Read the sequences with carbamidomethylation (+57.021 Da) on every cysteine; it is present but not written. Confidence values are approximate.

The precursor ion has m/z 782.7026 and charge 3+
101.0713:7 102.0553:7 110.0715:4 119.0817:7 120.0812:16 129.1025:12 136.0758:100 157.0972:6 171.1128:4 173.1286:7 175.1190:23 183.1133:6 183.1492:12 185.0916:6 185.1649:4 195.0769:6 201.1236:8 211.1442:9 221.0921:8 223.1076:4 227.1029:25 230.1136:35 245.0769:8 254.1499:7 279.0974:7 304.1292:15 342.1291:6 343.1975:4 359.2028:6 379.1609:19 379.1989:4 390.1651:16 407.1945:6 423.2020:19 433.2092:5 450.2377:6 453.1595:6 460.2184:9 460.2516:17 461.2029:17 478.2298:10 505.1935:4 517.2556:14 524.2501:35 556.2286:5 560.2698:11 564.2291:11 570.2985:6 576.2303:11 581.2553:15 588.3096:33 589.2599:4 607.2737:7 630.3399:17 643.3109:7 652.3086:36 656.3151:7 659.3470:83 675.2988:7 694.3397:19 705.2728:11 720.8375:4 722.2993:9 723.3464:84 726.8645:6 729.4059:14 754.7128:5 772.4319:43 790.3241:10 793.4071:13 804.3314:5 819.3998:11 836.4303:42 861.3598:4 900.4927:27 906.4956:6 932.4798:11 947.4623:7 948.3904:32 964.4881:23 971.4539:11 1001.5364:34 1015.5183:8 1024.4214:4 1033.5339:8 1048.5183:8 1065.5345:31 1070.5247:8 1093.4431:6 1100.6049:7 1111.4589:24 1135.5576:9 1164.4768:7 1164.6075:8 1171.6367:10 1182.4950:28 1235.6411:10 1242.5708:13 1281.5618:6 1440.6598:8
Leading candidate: ASYGVEDPEYAVTQLAQTTM(+15.99)R (high, 99%)
Modifications: oxidation on M20 | Monoisotopic mass: 2345.0845 Da | Share of listed intensity explained: 74% | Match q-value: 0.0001 | Residues whose order the peaks leave open: A1-G4, P8-E9, T19-M20
Fragment ions: immonium Q 101.0713, immonium E 102.0553, int. GV-CO 129.1025, immonium Y 136.0758, int. GV 157.0972, int. AV 171.1128, int. VT-CO 173.1286, y_1 175.1190, int. VT-H2O 183.1133, int. VT 201.1236, int. YG 221.0921, int. PE 227.1029, int. TQ 230.1136, int. ED 245.0769, b_3-H2O 304.1292, int. EDP 342.1291, int. TQL 343.1975, y_3-CH4SO 359.2028, b_4 379.1609, int. PEY 390.1651, int. SYGV 407.1945, y_3 423.2020, a_5 450.2377, b_5-H2O 460.2184, y_4-CH4SO 460.2516, int. PEYA 461.2029, b_5 478.2298, int. DPEY 505.1935, y_4 524.2501, int. PEYAV 560.2698, y_5-CH4SO 588.3096, b_6-H2O 589.2599, b_6 607.2737, y_5 652.3086, y_6-CH4SO 659.3470, b_7 722.2993, y_6 723.3464, y_7-CH4SO 772.4319, y_7-NH3 819.3998, y_7 836.4303, y_8-CH4SO 900.4927, y_8-NH3 947.4623, b_9 948.3904, y_8 964.4881, y_9-CH4SO 1001.5364, y_9-NH3 1048.5183, y_9 1065.5345, b_10-H2O 1093.4431, y_10-CH4SO 1100.6049, b_10 1111.4589, b_11-H2O 1164.4768, y_10 1164.6075, y_11-CH4SO 1171.6367, b_11 1182.4950, y_11 1235.6411, b_12 1281.5618

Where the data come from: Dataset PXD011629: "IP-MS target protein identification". Recorded for this sample: material: SDS-PAGE gel band of immunoprecipitate; treatment: immunoprecipitation with monoclonal antibody; extract: antibody pull-down, in-gel digest. Proteolysis: trypsin. Fragmentation technique: HCD.